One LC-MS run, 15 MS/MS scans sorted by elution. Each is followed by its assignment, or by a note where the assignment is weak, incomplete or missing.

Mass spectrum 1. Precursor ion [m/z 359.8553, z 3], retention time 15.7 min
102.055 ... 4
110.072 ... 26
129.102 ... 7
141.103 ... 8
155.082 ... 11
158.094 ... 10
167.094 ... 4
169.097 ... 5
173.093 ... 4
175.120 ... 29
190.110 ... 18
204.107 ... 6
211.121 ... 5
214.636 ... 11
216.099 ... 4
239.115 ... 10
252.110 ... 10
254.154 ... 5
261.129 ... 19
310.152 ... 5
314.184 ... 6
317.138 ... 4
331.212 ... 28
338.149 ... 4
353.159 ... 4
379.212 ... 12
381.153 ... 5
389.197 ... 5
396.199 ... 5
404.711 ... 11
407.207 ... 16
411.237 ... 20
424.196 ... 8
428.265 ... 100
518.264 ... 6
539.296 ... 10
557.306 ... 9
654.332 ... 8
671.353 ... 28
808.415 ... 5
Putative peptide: PATHNEPGVR
ID confidence: high, 99%
Next best: none
Ions assigned:
  102.055 imm E
  110.072 imm H
  141.103 a2
  155.082 internal PG
  158.094 y1-NH3
  169.097 b2
  173.093 internal AT
  175.120 y1
  204.107 b4^2
  211.121 internal TH-CO
  214.636 y4^2
  239.115 internal TH
  252.110 internal HN
  254.154 internal PGV
  261.129 b5^2
  310.152 internal ATH
  314.184 y3-NH3
  317.138 b6-NH3^2
  331.212 y3
  353.159 internal THN
  379.212 a4
  381.153 internal HNE
  389.197 b4-H2O
  396.199 y7-NH3^2
  404.711 y7^2
  407.207 b4
  411.237 y4-NH3
  424.196 internal ATHN
  428.265 y4
  539.296 y5-H2O
  557.306 y5
  654.332 y6-NH3
  671.353 y6
  808.415 y7

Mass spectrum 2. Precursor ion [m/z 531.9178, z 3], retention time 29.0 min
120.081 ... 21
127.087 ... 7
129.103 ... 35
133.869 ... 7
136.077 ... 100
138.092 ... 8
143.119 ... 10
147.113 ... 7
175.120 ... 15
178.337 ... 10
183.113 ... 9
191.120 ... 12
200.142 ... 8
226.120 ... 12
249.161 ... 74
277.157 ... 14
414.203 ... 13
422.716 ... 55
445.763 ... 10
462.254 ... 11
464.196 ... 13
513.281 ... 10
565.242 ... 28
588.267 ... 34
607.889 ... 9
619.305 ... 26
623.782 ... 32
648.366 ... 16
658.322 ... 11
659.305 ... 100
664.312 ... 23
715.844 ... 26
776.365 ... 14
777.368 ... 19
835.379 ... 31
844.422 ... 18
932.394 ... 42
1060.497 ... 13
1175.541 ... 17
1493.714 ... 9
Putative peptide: YLAADKD(-h2o)GNVTC(cam)ER
ID confidence: fairly high, 90%
Next best: none
Ions assigned:
  136.077 imm Y
  175.120 y1
  226.120 internal KD(-h2o)
  249.161 a2
  277.157 b2
  464.196 y3
  565.242 y4
  588.267 y10^2
  623.782 y11^2
  659.305 y12^2
  664.312 y5
  715.844 y13^2
  835.379 y7
  932.394 y8
  1060.497 y9

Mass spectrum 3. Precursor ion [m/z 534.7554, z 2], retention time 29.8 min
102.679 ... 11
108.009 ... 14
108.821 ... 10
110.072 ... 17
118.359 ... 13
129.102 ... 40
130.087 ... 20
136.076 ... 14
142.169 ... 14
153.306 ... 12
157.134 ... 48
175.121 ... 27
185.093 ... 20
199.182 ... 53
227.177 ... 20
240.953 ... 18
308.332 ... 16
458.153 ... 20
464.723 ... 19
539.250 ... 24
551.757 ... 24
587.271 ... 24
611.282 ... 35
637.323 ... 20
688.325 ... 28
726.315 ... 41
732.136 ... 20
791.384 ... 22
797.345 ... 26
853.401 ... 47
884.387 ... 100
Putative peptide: ALSADQ(deam)GSYR
ID confidence: fairly high, 95%
Next best: none
Ions assigned:
  136.076 imm Y
  157.134 a2
  175.121 y1
  587.271 b6
  611.282 y5
  726.315 y6
  797.345 y7
  884.387 y8

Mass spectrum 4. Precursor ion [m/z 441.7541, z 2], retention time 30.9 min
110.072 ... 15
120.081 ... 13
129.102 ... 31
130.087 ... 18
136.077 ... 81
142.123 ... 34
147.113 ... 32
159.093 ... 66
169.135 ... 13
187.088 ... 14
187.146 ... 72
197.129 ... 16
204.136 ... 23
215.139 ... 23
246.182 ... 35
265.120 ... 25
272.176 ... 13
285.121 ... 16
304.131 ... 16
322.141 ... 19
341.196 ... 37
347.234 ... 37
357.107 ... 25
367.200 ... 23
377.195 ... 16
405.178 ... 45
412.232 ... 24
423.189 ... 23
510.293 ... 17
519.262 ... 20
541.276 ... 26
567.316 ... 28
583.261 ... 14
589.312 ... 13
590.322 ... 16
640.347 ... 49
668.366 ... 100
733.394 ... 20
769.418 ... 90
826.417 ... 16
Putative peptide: ITTGYTVK
ID confidence: high, 99%
Next best: none
Ions assigned:
  129.102 y1-H2O
  130.087 y1-NH3
  136.077 imm Y
  147.113 y1
  187.146 a2
  197.129 b2-H2O
  215.139 b2
  246.182 y2
  265.120 internal YT
  304.131 internal TGY-H2O
  322.141 internal TGY
  347.234 y3
  423.189 internal TTGY
  510.293 y4
  567.316 y5
  668.366 y6
  769.418 y7

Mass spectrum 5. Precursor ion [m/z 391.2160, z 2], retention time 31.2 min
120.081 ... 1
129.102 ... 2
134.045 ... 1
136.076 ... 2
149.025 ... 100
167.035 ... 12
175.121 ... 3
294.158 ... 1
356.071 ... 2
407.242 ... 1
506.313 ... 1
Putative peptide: HGVIVAAD
ID confidence: fairly high, 90%
Next best: none
Ions assigned:
  134.045 y1
  294.158 b3
  407.242 b4
  506.313 b5

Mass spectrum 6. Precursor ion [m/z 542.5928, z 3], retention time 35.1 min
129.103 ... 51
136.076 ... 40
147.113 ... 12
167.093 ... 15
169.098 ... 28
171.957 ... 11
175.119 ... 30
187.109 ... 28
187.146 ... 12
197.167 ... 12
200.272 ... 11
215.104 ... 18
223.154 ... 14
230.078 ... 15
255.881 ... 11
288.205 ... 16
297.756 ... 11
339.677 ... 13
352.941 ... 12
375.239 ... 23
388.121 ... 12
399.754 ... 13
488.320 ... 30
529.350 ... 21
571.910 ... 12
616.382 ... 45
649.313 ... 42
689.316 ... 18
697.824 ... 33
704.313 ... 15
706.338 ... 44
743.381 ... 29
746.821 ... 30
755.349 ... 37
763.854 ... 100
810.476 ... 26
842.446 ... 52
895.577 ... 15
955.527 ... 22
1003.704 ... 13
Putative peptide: VDNDENEH(cam)QLSLR
ID confidence: medium, 65%
Next best: none
Ions assigned:
  175.119 y1
  187.109 a2
  215.104 b2
  230.078 internal DN
  288.205 y2
  375.239 y3
  488.320 y4
  616.382 y5
  649.313 y10^2
  697.824 y11-NH3^2
  706.338 y11^2
  763.854 y12^2

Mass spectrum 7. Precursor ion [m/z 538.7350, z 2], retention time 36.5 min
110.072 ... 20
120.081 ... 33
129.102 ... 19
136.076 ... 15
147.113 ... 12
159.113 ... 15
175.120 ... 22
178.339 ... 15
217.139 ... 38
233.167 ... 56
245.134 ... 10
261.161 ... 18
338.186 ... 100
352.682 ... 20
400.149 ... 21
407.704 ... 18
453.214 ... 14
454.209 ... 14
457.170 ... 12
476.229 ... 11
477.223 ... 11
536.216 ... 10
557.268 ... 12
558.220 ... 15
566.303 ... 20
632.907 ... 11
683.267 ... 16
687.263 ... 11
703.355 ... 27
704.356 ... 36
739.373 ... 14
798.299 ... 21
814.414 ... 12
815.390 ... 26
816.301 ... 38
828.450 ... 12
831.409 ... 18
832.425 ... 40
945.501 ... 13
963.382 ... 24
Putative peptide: LFEETGHED
ID confidence: high, 99%
Next best: none
Ions assigned:
  110.072 imm H
  120.081 imm F
  233.167 a2
  261.161 b2
  400.149 y3
  457.170 y4
  558.220 y5
  687.263 y6
  798.299 y7-H2O
  816.301 y7
  963.382 y8

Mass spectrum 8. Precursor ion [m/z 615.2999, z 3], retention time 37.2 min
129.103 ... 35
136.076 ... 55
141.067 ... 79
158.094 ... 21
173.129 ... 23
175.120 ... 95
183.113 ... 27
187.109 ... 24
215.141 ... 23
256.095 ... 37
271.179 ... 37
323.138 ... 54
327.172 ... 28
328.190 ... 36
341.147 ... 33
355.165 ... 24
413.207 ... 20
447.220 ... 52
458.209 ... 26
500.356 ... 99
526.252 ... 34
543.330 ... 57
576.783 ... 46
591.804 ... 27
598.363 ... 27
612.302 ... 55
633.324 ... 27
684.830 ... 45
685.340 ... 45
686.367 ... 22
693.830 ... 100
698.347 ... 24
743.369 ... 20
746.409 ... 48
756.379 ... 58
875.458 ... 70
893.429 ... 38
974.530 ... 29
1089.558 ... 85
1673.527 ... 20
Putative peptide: EGATVYATGTHAQVED(-h2o)GR
ID confidence: very low, 30%
Next best: EGATVYATGTHAQVE(-h2o)DGR (very low, 10%)
The peaks do not settle the modification site.
Ions assigned (top candidate):
  136.076 imm Y
  158.094 y1-NH3
  175.120 y1
  341.147 b4-H2O
  447.220 y8^2
  458.209 y4
  526.252 y10^2
  576.783 y11^2
  612.302 y12^2
  684.830 b14-H2O^2
  685.340 y6
  693.830 b14^2
  743.369 y14^2
  756.379 y7
  893.429 y8

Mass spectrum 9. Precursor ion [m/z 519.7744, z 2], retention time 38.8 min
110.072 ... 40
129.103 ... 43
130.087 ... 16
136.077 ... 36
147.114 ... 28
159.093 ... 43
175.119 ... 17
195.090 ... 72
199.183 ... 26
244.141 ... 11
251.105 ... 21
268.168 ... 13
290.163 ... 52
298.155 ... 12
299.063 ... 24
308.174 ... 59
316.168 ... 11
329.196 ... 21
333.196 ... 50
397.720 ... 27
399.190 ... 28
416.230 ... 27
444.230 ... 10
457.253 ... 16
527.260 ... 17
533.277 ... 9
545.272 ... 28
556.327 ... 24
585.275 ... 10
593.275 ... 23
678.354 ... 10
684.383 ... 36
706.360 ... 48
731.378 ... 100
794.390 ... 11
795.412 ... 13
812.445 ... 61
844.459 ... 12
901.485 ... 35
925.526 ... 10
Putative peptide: HGIPTAQ(deam)WK
ID confidence: fairly high, 95%
Next best: none
Ions assigned:
  110.072 imm H
  129.103 y1-H2O
  130.087 y1-NH3
  147.114 y1
  159.093 imm W
  195.090 b2
  268.168 internal GIP
  290.163 b3-H2O
  308.174 b3
  316.168 y2-NH3
  333.196 y2
  399.190 internal PTAQ(deam)
  444.230 y3-H2O
  533.277 y4
  585.275 internal PTAQ(deam)W
  706.360 b7
  731.378 y6
  844.459 y7
  901.485 y8

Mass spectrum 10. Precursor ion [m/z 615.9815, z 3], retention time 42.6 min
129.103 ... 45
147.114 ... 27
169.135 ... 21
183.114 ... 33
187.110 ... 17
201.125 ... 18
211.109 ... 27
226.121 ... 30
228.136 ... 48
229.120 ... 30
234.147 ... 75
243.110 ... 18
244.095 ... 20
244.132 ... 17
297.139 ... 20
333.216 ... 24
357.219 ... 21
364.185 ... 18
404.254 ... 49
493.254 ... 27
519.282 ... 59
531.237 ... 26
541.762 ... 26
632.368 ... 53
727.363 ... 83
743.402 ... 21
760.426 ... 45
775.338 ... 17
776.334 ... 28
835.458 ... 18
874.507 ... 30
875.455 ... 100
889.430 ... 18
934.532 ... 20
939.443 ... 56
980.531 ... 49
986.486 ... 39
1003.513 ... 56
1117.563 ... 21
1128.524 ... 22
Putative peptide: DKLPQPVQ(deam)PDPVSHC(cam)K
ID confidence: low, 40%
Next best: DKLPQ(deam)PVQPDPVSHC(cam)K (low, 40%)
The peaks do not settle the modification site.
Ions assigned (top candidate):
  129.103 y1-H2O
  147.114 y1
  226.121 b2-H2O
  244.132 b2
  357.219 b3
  364.185 y6^2
  531.237 y4
  727.363 y6
  939.443 y8

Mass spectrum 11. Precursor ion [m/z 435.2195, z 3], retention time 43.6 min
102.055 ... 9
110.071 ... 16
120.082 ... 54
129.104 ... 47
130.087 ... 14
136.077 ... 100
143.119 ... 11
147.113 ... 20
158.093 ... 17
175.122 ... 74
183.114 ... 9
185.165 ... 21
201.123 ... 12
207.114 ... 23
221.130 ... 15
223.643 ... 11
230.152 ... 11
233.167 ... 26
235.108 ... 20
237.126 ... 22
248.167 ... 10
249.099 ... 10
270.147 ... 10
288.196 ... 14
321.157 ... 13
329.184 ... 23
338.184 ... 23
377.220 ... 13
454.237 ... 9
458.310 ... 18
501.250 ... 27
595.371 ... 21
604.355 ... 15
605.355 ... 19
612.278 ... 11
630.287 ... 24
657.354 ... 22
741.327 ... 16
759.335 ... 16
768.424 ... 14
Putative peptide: TKFPAEQ(deam)YYR
ID confidence: high, 99%
Next best: none
Ions assigned:
  102.055 imm E
  120.082 imm F
  136.077 imm Y
  158.093 y1-NH3
  175.122 y1
  230.152 b2
  321.157 y2-NH3
  338.184 y2
  377.220 b3
  501.250 y3
  612.278 y4-H2O
  630.287 y4
  741.327 y5-H2O
  759.335 y5

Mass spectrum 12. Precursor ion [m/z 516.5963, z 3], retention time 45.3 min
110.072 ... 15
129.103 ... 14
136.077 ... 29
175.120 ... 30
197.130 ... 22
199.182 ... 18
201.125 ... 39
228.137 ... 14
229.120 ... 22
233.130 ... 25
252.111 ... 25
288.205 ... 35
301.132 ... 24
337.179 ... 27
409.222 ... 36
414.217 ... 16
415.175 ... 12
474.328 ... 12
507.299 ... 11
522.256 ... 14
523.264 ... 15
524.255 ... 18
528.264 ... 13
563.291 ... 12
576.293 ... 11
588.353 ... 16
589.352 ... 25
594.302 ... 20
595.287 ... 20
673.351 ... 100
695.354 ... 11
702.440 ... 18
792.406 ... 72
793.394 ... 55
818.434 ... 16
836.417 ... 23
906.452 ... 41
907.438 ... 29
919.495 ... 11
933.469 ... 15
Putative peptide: VQ(deam)IYHNPTANSFR
ID confidence: fairly high, 90%
Next best: none
Ions assigned:
  110.072 imm H
  136.077 imm Y
  175.120 y1
  201.125 a2
  229.120 b2
  409.222 y3
  414.217 internal IYH
  415.175 internal YHN
  522.256 y9^2
  523.264 y4
  528.264 internal IYHN
  576.293 y5-H2O
  594.302 y5
  695.354 y6
  792.406 y7
  906.452 y8

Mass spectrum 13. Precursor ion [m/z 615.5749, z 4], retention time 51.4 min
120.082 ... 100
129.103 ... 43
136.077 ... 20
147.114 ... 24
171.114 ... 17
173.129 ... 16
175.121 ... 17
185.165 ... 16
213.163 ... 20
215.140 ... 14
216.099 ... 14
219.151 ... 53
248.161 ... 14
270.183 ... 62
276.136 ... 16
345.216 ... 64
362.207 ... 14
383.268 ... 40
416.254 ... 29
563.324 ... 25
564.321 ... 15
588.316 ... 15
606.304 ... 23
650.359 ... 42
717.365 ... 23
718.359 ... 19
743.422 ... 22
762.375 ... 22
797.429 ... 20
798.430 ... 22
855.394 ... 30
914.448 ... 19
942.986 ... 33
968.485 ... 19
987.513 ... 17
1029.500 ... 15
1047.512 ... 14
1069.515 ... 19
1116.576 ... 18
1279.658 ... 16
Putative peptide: VFQSLPHENKPLTLSNYQ(deam)TNK
ID confidence: low, 50%
Next best: VFQSLPHENKPLTLSN(deam)YQTNK (very low, 35%)
The peaks do not settle the modification site.
Ions assigned (top candidate):
  120.082 imm F
  129.103 y1-H2O
  136.077 imm Y
  147.114 y1
  219.151 a2
  362.207 y3
  606.304 internal PHENK
  855.394 y7
  942.986 y16^2
  968.485 y8
  1069.515 y9
  1279.658 y11

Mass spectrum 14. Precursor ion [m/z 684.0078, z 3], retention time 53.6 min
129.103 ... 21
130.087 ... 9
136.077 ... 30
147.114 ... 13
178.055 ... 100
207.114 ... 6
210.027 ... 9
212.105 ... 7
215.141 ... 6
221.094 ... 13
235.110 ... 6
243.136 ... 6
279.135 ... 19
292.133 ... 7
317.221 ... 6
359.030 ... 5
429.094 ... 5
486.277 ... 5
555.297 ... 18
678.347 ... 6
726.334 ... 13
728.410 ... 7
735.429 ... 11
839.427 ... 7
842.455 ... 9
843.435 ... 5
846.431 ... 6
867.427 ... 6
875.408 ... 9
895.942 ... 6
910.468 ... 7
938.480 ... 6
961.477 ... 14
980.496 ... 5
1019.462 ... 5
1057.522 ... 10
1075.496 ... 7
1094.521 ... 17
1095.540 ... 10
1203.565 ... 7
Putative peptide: KAGTQIEN(deam)IDEDFRDGLK
ID confidence: medium, 80%
Next best: none
Ions assigned:
  129.103 y1-H2O
  130.087 y1-NH3
  147.114 y1
  317.221 y3
  486.277 b5
  678.347 precursor-NH3^3
  726.334 y12^2
  728.410 b7
  735.429 y6
  843.435 b8
  867.427 b15^2
  938.480 b9-H2O
  961.477 y17^2
  1094.521 y9

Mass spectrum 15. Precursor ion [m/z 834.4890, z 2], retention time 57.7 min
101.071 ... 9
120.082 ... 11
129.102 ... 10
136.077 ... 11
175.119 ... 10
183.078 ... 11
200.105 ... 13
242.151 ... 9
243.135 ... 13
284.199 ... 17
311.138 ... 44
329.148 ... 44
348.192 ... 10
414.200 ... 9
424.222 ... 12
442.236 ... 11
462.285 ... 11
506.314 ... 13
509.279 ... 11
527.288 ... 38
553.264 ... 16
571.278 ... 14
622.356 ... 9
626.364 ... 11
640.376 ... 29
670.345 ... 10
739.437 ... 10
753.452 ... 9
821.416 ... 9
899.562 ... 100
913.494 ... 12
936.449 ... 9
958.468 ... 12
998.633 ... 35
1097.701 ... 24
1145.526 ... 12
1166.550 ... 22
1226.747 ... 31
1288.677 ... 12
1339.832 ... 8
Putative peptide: Q(deam)AQIEVVPSASALIIK
ID confidence: medium, 70%
Next best: QAQ(deam)IEVVPSASALIIK (very low, 20%)
The peaks do not settle the modification site.
Ions assigned (top candidate):
  101.071 imm Q
  129.102 y1-H2O
  183.078 b2-H2O
  200.105 internal AQ
  242.151 internal QI
  243.135 internal IE
  311.138 b3-H2O
  329.148 b3
  414.200 internal PSASA
  424.222 b4-H2O
  442.236 b4
  527.288 internal PSASAL
  553.264 b5-H2O
  571.278 b5
  670.345 b6
  899.562 y9
  998.633 y10
  1097.701 y11
  1226.747 y12
  1339.832 y13

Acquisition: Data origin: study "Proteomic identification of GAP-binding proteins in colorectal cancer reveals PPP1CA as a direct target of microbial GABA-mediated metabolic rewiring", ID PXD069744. The sample was sourced from Homo sapiens. Conditions of this sample: strain: RKO; material: cell lysate; health: colorectal cancer; treatment: glyceraldehyde 3-phosphate. Proteins were cut into peptides with trypsin. Mass spectrometer: Orbitrap Fusion Lumos. Fragmentation method: HCD.